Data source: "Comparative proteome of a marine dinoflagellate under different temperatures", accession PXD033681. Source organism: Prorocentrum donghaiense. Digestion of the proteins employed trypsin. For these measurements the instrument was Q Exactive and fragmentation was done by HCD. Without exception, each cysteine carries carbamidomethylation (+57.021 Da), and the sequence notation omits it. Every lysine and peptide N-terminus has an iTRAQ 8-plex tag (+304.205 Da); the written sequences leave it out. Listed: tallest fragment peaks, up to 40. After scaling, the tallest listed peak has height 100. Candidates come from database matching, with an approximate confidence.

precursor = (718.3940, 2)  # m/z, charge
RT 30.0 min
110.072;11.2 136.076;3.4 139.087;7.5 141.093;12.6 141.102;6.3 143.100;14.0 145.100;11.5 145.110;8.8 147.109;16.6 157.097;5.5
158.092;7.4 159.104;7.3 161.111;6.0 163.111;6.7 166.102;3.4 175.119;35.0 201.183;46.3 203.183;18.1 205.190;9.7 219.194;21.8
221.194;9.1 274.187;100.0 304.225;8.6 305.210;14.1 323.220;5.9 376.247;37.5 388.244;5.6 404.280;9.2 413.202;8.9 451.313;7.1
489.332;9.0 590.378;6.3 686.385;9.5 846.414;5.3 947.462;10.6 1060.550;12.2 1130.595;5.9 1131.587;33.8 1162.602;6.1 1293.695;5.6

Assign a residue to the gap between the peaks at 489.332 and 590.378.
gap=101.046; residue=threonine (T); residue mass=101.048

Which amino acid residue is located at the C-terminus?
Arginine (R).

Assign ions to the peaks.
175.119 (y1 +R), 274.187 (y2 +V), 686.385 (y6), 846.414 (y7 +C), 947.462 (y8 +T), 1060.550 (y9 +L), 376.247 (b1 +A), 489.332 (b2 +L), 590.378 (b3 +T), 1162.602 (b8), 158.092 (y1-NH3), 413.202 (int PSLD)

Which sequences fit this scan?
ALTCPSLDVR
Probability correct: 99%